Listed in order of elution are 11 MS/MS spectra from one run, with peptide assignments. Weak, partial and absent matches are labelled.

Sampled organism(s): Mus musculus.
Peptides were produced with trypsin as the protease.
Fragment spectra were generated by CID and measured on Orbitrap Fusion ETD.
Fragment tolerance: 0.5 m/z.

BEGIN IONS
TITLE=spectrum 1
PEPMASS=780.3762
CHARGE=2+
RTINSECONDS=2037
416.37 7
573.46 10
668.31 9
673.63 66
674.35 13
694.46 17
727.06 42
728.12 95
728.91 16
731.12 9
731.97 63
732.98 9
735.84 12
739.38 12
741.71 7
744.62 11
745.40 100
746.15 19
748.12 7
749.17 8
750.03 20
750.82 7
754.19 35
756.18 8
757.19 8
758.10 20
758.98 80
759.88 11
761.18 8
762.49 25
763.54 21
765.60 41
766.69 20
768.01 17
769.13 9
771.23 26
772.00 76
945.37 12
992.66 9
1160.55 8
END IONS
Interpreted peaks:
- y3, 416.37
- y5, 668.31
- y7, 945.37
- y9++, 573.46
- y11++, 694.46
- precursor-H2O++, 771.23
Proposed sequence: [Carbamyl]-ELEAENYHDIKR
Probability: 30%
Observed mass: 1558.738 Da

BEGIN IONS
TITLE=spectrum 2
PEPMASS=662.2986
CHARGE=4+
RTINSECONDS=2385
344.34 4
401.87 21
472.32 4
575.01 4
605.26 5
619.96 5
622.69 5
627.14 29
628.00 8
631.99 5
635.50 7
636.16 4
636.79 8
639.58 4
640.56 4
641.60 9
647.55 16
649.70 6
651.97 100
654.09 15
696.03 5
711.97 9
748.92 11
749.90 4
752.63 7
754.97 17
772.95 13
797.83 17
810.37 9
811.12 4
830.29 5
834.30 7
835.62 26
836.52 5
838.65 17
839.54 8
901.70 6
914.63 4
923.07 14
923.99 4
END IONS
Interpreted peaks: none
Proposed sequence: no peptide assigned
Observed mass: 2645.165 Da

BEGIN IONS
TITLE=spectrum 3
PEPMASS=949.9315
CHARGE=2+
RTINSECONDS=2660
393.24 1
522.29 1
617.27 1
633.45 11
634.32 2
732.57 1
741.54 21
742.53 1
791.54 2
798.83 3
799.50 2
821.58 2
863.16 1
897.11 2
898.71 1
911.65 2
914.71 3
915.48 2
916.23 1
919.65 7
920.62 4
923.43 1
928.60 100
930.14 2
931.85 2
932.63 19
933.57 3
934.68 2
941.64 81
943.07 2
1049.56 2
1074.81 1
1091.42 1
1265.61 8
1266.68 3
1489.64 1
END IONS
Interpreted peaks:
- y3, 393.24
- y4, 522.29
- y6, 791.54
- y10, 1265.61
- y10++, 633.45
- y12++, 741.54
- y13++, 798.83
- b5, 634.32
- b5-NH3, 617.27
- b9-NH3, 1091.42
- b12-NH3, 1489.64
- y10 isotope, 1266.68
Proposed sequence: [Carbamyl]-MKDTDSEEEIREAFR
Probability: 85%
Observed mass: 1897.848 Da | Residues whose order the peaks leave open: M1-K2, T4-D5, S6-E9, I10-R11, A13-R15

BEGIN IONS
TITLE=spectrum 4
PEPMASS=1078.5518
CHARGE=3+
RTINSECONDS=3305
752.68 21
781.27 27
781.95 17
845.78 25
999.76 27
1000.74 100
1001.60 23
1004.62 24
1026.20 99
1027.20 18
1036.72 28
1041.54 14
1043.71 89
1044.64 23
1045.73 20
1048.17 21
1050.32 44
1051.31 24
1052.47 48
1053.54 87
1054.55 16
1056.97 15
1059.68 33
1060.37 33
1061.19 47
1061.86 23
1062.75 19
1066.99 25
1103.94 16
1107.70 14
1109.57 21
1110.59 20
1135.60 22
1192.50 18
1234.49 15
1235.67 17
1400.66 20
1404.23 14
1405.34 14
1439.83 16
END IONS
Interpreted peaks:
- y9, 1052.47
- y14++, 845.78
- y18++, 1050.32
- y21++, 1192.50
- b10, 1135.60
- b11, 1234.49
- b18-H2O++, 1026.20
- y17++ or y26+++, 1000.74
- y24++ or b25-H2O++, 1400.66
Proposed sequence: YASIC[Carbamidomethyl]QQNGIVPIVEPE[Carbamidomethyl]ILPDGDHDLKR
Probability: 10%
Could also be: YASIC[Carbamidomethyl]QQNGIVPIVEPEILPDGDH[Carbamidomethyl]DLKR (confidence 10%); YASIC[Carbamidomethyl]QQNGIVPIVE[Carbamidomethyl]PEILPDGDHDLKR (confidence 5%)
These differ only in where the modification sits.
Observed mass: 3232.634 Da

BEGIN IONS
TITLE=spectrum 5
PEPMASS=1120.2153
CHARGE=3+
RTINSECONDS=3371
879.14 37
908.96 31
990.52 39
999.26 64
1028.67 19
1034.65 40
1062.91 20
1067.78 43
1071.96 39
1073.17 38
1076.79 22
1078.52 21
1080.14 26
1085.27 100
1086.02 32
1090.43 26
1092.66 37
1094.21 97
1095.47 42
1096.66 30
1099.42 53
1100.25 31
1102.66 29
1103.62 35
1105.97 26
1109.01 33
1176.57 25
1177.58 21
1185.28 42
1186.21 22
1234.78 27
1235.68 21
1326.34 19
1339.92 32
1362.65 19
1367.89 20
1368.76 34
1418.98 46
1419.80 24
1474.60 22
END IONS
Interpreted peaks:
- y18++, 999.26
- y21++, 1185.28
- y24++, 1339.92
- y26++, 1418.98
- y28+++, 1034.65
- b9, 990.52
- b10, 1176.57
- b12, 1362.65
- b20++, 1062.91
- y10 or y22++, 1234.78
- b10 isotope, 1177.58
Proposed sequence: [Carbamyl]-VDHQTGPIVWGEPGTNGQHAFYQLIHQGTK
Probability: 30%
Observed mass: 3357.624 Da

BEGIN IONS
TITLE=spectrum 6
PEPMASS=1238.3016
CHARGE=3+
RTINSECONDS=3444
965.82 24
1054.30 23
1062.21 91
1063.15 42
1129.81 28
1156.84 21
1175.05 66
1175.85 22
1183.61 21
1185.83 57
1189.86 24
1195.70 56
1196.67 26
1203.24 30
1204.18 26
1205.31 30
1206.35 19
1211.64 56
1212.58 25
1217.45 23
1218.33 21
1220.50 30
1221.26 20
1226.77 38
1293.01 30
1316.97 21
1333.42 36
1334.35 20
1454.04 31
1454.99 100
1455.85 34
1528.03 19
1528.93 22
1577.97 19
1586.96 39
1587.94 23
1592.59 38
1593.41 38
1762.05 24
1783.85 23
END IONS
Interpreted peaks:
- y17++, 965.82
- y22++, 1293.01
- y27++, 1592.59
- y27+++, 1062.21
- b22++, 1316.97
- b27++, 1586.96
- b30+++, 1156.84
- b27-H2O++, 1577.97
- b31+++ or y31-H2O+++, 1189.86
- y25++ or b25++, 1454.99
- b31++ or y31-H2O++, 1783.85
Proposed sequence: KLGTEEFPLIDQTFYPN[Deamidated]HKEMLSSTTYPVVVK
Probability: 50%
Could also be: KLGTEEFPLIDQ[Deamidated]TFYPNHKEMLSSTTYPVVVK (confidence 20%)
These differ only in where the modification sits.
Observed mass: 3711.883 Da

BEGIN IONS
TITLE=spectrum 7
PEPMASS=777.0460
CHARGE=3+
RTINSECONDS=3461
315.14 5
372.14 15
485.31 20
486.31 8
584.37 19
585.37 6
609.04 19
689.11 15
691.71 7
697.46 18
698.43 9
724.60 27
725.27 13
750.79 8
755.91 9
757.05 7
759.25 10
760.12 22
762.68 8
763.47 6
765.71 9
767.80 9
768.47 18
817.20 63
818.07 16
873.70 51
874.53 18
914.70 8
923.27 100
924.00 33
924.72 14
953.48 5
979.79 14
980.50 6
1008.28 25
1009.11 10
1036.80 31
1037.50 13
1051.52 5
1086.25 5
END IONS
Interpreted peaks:
- y10++, 609.04
- y11++, 689.11
- y14++, 817.20
- y15++, 873.70
- y16++, 923.27
- y17++, 979.79
- y18++, 1008.28
- y19++, 1036.80
- y19+++, 691.71
- y20++, 1086.25
- b3, 315.14
- b4, 372.14
- b5, 485.31
- b6, 584.37
- b7, 697.46
- b8, 768.47
- b10, 953.48
- y12++ or y20+++, 724.60
- b5 isotope, 486.31
- b6 isotope, 585.37
- b7 isotope, 698.43
Proposed sequence: [Carbamyl]-DVGGIVLANAC[Carbamidomethyl]GPC[Carbamidomethyl]IGQWDRK
Probability: 90%
Protein match: Aconitate hydratase, mitochondrial (Aco2, Q99KI0) | Location: 438-458 | Observed mass: 2328.116 Da | Residues whose order the peaks leave open: N9-A10, G12-K21

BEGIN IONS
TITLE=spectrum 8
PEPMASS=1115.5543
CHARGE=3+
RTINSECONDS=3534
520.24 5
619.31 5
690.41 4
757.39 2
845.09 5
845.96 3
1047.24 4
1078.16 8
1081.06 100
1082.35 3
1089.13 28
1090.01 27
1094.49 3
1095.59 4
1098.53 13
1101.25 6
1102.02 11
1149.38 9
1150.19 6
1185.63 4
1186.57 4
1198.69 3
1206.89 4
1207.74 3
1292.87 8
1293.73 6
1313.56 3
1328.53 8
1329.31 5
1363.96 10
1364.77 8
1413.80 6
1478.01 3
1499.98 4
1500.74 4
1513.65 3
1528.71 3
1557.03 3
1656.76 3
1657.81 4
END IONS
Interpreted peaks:
- y10, 1185.63
- y11, 1313.56
- y13, 1528.71
- y14, 1656.76
- y20++, 1149.38
- y21++, 1206.89
- y23++, 1292.87
- y24++, 1328.53
- y25++, 1363.96
- y27++, 1478.01
- b4, 520.24
- b5, 619.31
- b6, 690.41
- b16++, 845.09
- b27++, 1499.98
- y10 isotope, 1186.57
- y14 isotope, 1657.81
Proposed sequence: [Carbamyl]-YLAEVAAGDDKKGIVDQSQQAYQEAFEISK
Probability: 40%
Observed mass: 3343.641 Da

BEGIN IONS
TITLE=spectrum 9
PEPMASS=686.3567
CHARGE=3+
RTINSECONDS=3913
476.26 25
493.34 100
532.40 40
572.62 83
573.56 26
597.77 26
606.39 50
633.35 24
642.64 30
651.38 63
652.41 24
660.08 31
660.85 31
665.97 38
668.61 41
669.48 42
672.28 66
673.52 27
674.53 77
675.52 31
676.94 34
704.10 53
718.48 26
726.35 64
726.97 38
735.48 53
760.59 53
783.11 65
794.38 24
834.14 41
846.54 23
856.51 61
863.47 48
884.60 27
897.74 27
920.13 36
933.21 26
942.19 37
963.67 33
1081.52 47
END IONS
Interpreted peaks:
- y3, 493.34
- y4, 606.39
- y5, 735.48
- y6, 863.47
- y12++, 704.10
- y13++, 760.59
- y14++, 834.14
- y15++, 884.60
- y16++, 920.13
- y17++, 963.67
- b6, 651.38
- b11, 1081.52
- b12++, 597.77
- b14++, 726.35
- b15++, 783.11
- b16++, 856.51
- b17++, 942.19
- y3-NH3, 476.26
- y5-NH3, 718.48
- y6-NH3, 846.54
- b6-H2O, 633.35
- b11-H2O++, 532.40
- b17-H2O++, 933.21
- a8, 794.38
- b6 isotope, 652.41
Proposed sequence: MSATFIGNSTAIQELFK[Carbamyl]R
Probability: 90%
Observed mass: 2056.048 Da | Residues whose order the peaks leave open: G7-A11

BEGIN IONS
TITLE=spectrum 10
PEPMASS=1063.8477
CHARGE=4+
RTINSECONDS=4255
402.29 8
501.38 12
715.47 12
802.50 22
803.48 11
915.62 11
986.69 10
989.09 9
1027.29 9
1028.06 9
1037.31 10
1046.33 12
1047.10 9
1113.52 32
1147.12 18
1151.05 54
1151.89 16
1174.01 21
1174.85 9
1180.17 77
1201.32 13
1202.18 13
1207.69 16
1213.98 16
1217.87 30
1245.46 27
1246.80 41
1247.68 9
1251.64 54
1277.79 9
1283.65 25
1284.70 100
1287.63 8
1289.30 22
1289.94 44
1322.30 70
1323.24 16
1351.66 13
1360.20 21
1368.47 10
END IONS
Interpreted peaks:
- y3, 402.29
- y4, 501.38
- y7, 802.50
- y8, 915.62
- y9, 986.69
- y12, 1287.63
- y35+++, 1246.80
- y36+++, 1289.30
- y37+++, 1322.30
- b21++, 1113.52
- b28+++, 989.09
- b30+++, 1046.33
- b33+++, 1151.05
- y6 or b7, 715.47
- y7 isotope, 803.48
Proposed sequence: ISSVQSIVPALEIANAHRKPLVIIAEDVDGEALSTLVLNR via the M+1 peak
Probability: 35%
Could also be: ISSVQSIVPALEIAN[Deamidated]AHRKPLVIIAEDVDGEALSTLVLNR (confidence 25%); ISSVQ[Deamidated]SIVPALEIANAHRKPLVIIAEDVDGEALSTLVLNR (confidence 15%)
Observed mass: 4251.362 Da (M+1 peak)

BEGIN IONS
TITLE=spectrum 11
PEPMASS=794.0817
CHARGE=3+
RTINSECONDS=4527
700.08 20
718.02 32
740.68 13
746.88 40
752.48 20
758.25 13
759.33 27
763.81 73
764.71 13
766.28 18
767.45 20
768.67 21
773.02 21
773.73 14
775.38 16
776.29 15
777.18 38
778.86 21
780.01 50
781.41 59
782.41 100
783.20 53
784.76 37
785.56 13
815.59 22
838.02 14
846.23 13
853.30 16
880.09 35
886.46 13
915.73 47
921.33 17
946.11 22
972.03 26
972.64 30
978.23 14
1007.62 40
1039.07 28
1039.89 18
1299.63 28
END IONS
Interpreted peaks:
- y7, 846.23
- y15++, 815.59
- y16++, 880.09
- y17++, 915.73
- y18++, 972.03
- y19++, 1007.62
- y20+++, 718.02
- y21+++, 746.88
- b9, 921.33
- b20++, 1039.07
Proposed sequence: [Carbamyl]-VSHALAEGLGVIAC[Carbamidomethyl]IGEKLDER
Probability: 25%
Observed mass: 2379.223 Da